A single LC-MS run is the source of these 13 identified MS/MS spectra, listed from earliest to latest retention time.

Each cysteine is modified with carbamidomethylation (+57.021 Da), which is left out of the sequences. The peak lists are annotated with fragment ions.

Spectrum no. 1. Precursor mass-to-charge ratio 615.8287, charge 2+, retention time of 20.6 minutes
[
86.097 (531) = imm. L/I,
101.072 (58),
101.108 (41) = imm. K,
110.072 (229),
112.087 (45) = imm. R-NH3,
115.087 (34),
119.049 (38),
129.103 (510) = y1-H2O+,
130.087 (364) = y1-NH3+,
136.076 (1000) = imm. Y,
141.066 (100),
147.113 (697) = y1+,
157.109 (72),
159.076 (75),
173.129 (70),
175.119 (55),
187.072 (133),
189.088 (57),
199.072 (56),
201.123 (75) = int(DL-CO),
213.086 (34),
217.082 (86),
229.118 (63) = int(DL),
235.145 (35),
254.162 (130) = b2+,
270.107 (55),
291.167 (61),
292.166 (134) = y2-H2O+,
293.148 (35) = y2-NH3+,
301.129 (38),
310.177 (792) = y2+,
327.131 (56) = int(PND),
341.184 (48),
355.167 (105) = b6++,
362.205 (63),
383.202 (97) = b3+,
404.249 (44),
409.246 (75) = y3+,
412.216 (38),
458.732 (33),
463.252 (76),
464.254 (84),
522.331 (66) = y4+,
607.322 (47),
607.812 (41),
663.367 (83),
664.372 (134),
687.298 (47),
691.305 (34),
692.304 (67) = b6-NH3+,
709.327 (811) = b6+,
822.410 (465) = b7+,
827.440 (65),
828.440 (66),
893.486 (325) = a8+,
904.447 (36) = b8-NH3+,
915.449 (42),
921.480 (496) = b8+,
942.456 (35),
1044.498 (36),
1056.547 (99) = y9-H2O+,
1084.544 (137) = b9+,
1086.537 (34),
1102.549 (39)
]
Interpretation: RPEPNDLVYK
Estimated confidence: 99%

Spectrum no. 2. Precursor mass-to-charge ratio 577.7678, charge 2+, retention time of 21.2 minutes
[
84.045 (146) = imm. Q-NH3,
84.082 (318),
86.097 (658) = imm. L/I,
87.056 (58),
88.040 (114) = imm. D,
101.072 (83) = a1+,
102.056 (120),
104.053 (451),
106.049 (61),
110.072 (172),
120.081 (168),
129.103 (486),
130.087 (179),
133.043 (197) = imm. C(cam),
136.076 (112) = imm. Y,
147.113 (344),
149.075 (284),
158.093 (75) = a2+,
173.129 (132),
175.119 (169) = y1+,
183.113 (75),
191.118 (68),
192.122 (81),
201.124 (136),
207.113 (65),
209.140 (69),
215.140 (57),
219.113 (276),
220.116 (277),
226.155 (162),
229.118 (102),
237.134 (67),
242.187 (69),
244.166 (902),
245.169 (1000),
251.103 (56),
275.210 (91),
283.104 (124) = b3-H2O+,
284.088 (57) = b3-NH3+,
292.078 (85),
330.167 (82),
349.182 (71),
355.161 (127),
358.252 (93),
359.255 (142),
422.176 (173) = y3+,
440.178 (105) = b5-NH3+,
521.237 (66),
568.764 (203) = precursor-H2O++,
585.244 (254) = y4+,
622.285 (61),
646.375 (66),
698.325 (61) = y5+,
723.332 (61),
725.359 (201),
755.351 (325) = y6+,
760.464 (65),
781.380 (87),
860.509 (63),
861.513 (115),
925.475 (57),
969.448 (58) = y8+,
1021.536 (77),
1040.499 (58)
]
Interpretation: QGDVGIYSCR
Estimated confidence: 99%
Probable second peptide in the scan: LDTVTNTAYR [z=2] - 229.118 = b2+; 330.167 = b3+; 725.359 = y6+; 925.475 = y8+; 1040.499 = y9+

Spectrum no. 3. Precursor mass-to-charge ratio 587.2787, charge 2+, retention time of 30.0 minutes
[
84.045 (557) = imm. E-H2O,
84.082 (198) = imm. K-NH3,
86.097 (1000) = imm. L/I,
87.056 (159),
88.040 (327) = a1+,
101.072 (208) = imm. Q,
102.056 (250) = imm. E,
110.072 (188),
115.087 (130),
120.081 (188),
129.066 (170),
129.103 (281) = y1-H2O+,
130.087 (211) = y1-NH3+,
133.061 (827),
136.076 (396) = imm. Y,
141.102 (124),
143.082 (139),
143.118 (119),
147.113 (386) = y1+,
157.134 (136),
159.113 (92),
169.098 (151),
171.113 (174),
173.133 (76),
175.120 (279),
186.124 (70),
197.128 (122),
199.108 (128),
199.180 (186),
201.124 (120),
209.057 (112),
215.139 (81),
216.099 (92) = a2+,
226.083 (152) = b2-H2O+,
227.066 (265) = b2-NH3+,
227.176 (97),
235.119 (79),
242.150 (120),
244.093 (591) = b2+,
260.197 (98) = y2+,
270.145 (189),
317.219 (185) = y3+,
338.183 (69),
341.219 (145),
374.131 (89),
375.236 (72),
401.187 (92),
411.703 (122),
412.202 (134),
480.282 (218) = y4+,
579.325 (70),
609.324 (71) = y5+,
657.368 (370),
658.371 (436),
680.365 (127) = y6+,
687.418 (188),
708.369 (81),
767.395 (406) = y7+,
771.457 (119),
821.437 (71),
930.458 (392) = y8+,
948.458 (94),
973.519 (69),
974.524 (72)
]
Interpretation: DQYSAEYGLK
Estimated confidence: 99%

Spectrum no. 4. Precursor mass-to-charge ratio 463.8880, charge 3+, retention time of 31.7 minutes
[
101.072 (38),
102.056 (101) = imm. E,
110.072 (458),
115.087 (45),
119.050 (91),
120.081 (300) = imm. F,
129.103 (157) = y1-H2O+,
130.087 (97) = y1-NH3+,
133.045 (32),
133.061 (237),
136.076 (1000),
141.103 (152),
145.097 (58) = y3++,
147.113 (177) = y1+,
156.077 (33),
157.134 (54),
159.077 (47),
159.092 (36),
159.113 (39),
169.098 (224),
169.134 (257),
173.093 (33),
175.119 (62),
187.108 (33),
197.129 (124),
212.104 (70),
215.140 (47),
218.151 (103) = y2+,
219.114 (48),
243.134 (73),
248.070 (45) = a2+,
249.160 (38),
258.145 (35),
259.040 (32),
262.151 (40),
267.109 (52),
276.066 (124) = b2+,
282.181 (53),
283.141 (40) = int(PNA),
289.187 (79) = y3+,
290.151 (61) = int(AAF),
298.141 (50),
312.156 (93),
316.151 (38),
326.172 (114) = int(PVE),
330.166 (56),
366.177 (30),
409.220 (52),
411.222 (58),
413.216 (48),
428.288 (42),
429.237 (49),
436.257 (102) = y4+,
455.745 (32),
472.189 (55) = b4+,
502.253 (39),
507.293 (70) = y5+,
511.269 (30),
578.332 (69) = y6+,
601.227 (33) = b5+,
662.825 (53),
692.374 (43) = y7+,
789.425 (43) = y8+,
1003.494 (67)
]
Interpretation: DCPVEPNAAFAAK
Estimated confidence: 99%

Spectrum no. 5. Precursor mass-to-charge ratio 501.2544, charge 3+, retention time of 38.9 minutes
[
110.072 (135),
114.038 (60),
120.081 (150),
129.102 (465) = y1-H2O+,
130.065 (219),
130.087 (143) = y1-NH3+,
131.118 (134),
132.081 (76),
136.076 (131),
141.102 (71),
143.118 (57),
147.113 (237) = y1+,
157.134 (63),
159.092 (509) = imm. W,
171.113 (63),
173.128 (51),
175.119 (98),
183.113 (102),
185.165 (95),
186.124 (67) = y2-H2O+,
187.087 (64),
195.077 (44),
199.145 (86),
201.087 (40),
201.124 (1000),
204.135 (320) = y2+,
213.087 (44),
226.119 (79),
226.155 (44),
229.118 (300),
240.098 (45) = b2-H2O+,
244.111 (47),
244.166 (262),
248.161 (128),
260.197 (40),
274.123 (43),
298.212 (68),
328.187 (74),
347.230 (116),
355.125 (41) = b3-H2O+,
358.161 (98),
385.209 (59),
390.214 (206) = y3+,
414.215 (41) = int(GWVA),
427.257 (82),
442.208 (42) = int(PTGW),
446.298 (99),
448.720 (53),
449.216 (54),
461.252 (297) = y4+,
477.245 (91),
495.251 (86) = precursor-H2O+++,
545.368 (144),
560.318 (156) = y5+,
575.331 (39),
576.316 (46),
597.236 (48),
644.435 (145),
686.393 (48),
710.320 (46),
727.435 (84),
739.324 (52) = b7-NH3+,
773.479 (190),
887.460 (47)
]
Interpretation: QEDKPTGWVAWGK
Estimated confidence: 90%

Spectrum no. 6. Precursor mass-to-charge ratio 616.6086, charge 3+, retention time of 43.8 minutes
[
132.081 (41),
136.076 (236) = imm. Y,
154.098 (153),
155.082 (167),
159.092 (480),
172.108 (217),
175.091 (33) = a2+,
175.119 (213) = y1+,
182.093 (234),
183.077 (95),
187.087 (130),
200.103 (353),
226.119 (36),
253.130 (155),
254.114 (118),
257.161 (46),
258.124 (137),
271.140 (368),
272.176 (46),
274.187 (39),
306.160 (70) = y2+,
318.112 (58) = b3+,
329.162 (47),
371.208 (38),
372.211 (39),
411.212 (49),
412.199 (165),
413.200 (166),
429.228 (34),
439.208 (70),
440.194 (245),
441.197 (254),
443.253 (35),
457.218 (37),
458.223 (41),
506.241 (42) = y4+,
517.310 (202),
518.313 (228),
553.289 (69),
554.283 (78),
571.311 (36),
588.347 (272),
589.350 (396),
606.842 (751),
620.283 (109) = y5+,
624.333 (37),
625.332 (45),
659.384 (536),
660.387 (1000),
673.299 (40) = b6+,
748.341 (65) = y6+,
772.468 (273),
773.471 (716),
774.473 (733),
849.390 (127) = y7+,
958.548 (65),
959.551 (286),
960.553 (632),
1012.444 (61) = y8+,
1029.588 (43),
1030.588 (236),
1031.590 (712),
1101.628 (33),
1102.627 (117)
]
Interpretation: MADLNQYYTQNAEMR
Estimated confidence: 90%

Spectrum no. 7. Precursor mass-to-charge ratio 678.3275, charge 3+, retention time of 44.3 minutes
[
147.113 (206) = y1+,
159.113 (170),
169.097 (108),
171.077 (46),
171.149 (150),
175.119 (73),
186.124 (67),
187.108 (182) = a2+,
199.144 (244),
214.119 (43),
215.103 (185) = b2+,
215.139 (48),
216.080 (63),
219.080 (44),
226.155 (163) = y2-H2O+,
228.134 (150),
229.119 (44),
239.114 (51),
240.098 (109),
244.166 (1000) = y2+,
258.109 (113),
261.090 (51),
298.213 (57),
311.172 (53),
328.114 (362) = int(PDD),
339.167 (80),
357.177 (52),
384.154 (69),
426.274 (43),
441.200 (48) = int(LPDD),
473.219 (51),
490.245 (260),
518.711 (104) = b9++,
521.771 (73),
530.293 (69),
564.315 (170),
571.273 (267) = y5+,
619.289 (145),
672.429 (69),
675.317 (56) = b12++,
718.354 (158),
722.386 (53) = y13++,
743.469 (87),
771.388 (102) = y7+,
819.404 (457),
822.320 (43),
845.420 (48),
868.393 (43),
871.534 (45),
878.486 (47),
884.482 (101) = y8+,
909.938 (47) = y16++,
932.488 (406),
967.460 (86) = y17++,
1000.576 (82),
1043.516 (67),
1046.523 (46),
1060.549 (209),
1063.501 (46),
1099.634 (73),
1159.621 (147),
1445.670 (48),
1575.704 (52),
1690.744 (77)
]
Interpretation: VDMEDAHTHLLSLPDDPK
Estimated confidence: 99%

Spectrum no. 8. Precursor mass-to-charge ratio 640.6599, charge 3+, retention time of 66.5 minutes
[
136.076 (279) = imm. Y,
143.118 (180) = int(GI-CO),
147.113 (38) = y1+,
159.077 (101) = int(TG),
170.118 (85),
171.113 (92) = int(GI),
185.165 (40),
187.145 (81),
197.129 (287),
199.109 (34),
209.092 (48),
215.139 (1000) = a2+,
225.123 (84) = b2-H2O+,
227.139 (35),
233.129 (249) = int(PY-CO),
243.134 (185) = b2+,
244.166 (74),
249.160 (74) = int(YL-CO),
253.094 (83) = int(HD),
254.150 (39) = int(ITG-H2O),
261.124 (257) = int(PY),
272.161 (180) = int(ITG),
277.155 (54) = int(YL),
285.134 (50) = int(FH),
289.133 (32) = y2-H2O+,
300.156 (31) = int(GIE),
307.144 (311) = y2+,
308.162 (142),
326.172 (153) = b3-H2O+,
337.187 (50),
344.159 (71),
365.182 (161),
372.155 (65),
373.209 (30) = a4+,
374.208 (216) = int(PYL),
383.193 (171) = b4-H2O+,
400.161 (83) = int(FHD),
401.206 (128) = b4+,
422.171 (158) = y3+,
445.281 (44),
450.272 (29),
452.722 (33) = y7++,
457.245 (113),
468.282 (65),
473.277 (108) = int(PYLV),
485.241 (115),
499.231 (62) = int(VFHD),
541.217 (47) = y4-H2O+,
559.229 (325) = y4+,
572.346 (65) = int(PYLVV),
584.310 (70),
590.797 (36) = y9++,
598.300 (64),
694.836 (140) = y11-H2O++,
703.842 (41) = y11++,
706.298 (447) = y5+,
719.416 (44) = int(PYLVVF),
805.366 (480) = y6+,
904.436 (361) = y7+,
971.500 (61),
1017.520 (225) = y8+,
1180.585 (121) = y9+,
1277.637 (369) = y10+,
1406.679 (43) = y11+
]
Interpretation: EITGIEPYLVVFHDCK
Estimated confidence: 99%

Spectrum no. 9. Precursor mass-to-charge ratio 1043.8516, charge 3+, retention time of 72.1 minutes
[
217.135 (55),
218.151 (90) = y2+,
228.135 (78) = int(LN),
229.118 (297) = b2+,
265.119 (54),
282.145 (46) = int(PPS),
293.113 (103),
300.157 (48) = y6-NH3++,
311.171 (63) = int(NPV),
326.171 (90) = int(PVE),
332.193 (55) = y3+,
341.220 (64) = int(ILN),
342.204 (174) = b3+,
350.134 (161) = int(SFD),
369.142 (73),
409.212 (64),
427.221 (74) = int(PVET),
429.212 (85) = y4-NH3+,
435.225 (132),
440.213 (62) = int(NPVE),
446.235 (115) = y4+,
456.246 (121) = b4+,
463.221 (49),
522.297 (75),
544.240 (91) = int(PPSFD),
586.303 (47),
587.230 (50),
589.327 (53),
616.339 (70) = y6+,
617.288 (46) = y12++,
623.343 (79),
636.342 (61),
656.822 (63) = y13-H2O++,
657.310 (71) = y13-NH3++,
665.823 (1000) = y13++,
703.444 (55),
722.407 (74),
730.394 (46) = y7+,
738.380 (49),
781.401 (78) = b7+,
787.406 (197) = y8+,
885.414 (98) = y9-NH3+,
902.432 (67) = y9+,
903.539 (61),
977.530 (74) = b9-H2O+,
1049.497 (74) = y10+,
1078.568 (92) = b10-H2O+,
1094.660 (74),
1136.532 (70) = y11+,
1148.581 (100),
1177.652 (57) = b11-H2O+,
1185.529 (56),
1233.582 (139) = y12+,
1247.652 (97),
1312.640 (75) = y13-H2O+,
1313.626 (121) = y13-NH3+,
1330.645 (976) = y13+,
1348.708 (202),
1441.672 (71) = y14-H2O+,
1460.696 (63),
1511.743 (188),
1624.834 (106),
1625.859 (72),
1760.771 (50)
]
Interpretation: DILNPVETLTVSETSAEPPSFDGNGINNAK
Estimated confidence: 99%

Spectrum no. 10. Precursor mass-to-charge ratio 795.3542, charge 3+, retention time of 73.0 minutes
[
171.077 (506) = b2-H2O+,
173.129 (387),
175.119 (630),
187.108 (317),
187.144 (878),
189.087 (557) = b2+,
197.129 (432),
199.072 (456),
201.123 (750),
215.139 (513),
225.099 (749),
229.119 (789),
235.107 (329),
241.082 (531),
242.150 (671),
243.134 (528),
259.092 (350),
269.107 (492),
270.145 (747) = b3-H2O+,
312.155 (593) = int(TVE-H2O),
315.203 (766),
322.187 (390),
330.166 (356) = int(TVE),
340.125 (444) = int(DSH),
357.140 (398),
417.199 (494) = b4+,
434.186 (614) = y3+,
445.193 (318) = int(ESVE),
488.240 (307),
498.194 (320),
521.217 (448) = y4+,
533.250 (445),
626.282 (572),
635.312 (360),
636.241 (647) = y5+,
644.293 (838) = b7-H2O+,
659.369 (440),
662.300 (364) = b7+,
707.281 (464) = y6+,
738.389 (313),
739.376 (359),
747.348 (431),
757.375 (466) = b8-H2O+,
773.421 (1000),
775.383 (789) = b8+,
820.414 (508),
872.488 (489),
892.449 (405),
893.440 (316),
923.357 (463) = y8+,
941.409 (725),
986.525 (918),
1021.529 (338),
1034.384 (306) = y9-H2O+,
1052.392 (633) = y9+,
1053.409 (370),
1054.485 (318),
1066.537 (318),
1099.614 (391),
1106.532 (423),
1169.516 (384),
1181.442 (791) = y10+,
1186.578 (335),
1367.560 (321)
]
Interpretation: STVESSAILESVEEESADSHMF
Estimated confidence: 99%

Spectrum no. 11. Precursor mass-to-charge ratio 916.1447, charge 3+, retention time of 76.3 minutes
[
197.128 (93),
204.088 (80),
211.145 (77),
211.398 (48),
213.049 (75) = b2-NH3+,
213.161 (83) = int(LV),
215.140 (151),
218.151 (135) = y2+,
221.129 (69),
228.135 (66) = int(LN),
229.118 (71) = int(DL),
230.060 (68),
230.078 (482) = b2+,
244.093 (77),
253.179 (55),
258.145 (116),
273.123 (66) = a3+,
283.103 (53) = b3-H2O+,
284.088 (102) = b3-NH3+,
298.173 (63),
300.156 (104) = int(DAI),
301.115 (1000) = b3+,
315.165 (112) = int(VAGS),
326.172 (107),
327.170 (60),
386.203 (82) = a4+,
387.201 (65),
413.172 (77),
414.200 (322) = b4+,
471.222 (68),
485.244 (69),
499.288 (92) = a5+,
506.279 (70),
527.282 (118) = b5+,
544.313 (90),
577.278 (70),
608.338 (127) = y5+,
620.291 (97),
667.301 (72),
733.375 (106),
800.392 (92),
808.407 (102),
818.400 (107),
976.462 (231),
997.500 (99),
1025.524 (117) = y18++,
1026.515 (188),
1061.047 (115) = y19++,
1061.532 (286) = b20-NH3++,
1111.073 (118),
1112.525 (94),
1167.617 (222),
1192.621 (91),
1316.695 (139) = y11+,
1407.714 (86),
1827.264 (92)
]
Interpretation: NDAILVAGSFNSQLHETDLLNYLAK
Estimated confidence: 90%

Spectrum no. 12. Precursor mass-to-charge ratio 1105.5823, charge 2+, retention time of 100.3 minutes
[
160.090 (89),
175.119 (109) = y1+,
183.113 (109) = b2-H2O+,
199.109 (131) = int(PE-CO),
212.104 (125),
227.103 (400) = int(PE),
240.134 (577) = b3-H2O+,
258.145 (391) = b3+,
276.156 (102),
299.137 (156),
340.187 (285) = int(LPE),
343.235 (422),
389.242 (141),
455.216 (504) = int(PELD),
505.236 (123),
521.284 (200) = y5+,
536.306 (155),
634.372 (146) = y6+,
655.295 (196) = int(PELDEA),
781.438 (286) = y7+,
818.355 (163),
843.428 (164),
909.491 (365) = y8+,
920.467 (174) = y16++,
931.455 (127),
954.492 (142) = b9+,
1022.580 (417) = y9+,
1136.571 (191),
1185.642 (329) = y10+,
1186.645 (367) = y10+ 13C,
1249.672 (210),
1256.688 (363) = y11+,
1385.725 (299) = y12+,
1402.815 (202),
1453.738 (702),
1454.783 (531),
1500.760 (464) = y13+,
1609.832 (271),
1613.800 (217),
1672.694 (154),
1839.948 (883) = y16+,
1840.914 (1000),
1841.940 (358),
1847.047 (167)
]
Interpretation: LSGLPELDEAYIQFLAGAFR
Estimated confidence: 99%

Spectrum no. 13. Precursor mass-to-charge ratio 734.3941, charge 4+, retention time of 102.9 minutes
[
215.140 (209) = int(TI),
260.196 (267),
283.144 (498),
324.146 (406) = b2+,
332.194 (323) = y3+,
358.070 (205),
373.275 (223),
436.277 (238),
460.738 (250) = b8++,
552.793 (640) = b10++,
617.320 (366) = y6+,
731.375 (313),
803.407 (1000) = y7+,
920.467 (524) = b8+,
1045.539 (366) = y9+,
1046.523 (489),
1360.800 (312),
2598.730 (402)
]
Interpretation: WHPLASDLLAVALSNSTIELWDVANAK
Estimated confidence: 90%

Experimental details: The digest was prepared with trypsin. The experiment used HCD for fragmentation.